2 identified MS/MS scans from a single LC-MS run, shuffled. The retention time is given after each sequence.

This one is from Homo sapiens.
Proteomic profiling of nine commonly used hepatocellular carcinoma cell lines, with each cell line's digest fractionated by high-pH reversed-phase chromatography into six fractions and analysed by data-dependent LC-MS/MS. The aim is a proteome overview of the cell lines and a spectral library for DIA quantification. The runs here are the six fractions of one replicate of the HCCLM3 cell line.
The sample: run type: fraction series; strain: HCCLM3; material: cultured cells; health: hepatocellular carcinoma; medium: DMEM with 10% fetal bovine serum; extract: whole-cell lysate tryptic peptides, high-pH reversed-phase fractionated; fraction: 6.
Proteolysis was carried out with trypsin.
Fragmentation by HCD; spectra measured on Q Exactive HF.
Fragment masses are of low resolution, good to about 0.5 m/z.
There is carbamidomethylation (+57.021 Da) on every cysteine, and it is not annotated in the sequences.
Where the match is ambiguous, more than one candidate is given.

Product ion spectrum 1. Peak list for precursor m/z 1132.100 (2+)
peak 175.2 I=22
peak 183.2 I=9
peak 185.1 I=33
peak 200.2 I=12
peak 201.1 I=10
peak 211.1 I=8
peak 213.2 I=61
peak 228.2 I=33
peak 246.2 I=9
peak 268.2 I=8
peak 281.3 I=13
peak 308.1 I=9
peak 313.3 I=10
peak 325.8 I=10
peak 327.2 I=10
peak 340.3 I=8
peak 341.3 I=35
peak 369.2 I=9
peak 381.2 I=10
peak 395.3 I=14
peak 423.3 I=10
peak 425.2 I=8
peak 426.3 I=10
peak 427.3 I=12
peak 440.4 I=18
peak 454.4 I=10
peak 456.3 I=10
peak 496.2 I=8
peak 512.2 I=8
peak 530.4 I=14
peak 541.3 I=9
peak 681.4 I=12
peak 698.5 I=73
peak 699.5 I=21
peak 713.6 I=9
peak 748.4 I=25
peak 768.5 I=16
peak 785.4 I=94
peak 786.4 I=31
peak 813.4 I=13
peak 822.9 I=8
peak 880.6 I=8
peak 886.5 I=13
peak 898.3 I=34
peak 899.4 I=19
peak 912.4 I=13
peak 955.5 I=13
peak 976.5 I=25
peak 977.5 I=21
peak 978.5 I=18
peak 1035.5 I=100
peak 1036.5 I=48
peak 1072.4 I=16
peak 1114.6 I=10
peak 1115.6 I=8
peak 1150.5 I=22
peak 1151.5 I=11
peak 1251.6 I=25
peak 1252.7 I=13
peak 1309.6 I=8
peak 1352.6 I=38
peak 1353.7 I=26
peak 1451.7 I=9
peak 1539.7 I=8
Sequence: VLLNLGDSVTTDHISPAGNIAR 99%
Assigned peaks:
175.2	y1+
185.1	a2+
213.2	b2+
228.2	y2-H2O+
246.2	y2+
308.1	b3-H2O+
341.3	y3-H2O+
423.3	b4-NH3+
440.4	b4+
456.3	y4-NH3+
512.2	y5-H2O+
530.4	y5+
681.4	y7-NH3+
698.5	y7+
699.5	y7+ iso1
785.4	y8+
786.4	y8+ iso1
898.3	y9+
899.4	y9+ iso1
912.4	y18++
1035.5	y10+
1036.5	y10+ iso1
1150.5	y11+
1151.5	y11+ iso1
1251.6	y12+
1252.7	y12+ iso1
1352.6	y13+
1353.7	y13+ iso1
1451.7	y14+
Recorded at 58.0 min

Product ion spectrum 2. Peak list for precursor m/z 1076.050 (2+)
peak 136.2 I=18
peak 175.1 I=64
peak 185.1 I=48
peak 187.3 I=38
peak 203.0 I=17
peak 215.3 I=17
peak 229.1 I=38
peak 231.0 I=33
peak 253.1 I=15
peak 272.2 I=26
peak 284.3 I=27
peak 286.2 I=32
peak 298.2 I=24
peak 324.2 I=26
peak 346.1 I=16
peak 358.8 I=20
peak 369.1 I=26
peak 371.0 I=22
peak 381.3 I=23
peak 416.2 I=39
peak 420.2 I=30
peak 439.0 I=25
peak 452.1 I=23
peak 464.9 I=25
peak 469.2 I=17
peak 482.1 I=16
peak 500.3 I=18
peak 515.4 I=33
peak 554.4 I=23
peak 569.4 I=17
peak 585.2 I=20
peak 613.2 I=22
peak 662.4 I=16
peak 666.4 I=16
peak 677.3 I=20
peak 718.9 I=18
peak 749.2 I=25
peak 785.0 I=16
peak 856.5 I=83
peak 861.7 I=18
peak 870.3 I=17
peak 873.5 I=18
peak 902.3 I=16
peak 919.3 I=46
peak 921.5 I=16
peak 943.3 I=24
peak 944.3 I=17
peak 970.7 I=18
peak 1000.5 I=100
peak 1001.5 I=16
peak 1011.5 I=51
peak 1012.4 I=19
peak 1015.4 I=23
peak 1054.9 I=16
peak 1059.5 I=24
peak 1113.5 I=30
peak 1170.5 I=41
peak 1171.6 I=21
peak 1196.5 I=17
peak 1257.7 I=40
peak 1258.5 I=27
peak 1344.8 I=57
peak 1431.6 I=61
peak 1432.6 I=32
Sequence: TITTTTTSSSGLGSPMIVGSPR 99%
Assigned peaks:
175.1	y1+
187.3	a2+
215.3	b2+
272.2	y2+
298.2	b3-H2O+
416.2	y4+
500.3	b5-H2O+
515.4	y5+
856.5	y8+
943.3	y9+
944.3	y9+ iso1
1000.5	y10+
1001.5	y10+ iso1
1113.5	y11+
1170.5	y12+
1171.6	y12+ iso1
1257.7	y13+
1258.5	y13+ iso1
1344.8	y14+
1431.6	y15+
1432.6	y15+ iso1
Recorded at 50.0 min